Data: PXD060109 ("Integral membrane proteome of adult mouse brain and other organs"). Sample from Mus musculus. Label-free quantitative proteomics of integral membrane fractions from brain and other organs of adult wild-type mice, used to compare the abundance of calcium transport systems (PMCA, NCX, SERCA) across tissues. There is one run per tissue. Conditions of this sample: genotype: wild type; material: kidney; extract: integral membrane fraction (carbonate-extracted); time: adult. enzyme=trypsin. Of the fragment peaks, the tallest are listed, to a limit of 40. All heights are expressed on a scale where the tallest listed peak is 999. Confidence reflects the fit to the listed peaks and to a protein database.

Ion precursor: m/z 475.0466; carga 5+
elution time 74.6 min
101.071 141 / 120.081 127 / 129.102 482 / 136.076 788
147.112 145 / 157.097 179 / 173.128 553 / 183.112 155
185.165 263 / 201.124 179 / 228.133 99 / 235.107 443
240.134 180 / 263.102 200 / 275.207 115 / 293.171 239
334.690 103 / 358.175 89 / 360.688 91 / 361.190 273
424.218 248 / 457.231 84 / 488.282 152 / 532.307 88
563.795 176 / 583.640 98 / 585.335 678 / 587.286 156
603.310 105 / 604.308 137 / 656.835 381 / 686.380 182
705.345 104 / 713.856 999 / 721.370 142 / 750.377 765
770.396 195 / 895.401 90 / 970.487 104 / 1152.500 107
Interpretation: EKPSYQVINWRPPEDQEKK
How sure: 0.90
Share of listed intensity explained: 46%
Backbone bonds with an ion: 8 of 18
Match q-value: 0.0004
Neutral mass: 2370.197 Da
Stretches of unproven order: E1-V7, P12-D15, Q16-E17
Peaks accounted for:
101.071	imm. Q
129.102	y(1)-H2O
136.076	imm. Y
147.112	y(1)
240.134	b(2)-H2O
275.207	y(2)
358.175	b(6)-H2O++
424.218	b(4)-H2O
457.231	int. NWR
532.307	y(4)
563.795	y(9)++
587.286	b(5)-H2O
656.835	y(10)++
705.345	y(11)-NH3++
713.856	y(11)++
770.396	y(12)++
970.487	y(8)